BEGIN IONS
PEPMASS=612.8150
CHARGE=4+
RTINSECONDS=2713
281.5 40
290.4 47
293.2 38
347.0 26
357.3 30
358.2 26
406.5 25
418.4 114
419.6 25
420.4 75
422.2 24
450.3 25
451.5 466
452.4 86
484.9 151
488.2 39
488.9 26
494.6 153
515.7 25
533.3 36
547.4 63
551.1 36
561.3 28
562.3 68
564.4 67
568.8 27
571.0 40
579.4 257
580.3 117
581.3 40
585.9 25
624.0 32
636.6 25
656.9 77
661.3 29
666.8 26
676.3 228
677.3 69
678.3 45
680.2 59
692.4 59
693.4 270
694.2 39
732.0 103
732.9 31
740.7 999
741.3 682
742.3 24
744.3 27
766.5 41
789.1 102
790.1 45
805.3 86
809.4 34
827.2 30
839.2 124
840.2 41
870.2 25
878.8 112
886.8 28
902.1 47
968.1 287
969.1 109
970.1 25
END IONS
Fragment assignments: y1 +K[iTRAQ8plex] at 451.5; y2 +Q at 579.4; y8++ at 656.9; y10++ +PA at 741.3; b1 +[iTRAQ8plex]-I at 418.4; b2 +E at 547.4; b4 +EY at 839.2; b5++ +E at 484.9; b12++ at 878.8; y10-H2O++ at 732.0; b3 or b9++ at 676.3; y11++ or b11-H2O++ at 805.3; b1 isotope at 419.6; y1 isotope at 452.4; y2 isotope at 580.3; b4 isotope at 840.2
Potential peptides:
1) [iTRAQ8plex]-IEEYEPAQSM[Oxidation]EELQK[iTRAQ8plex] | confident, 99%
Molecular formula: C92[13C]14H170N24[15N]2O37S
Calculated monoisotopic mass: 2447.2351 Da
Cleavages seen: 8 of 14
Order not shown by the fragments: E3-Y4, P6-A7, Q8-E12

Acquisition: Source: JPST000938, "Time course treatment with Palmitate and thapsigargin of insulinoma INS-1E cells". Source organism: Rattus rattus. Sample conditions: material: INS-1E insulinoma cells; strain: INS-1E. Enzyme used for proteolysis: trypsin. How were the spectra acquired? On LTQ Orbitrap Velos, using CID. Fragment tolerance: 0.5 m/z.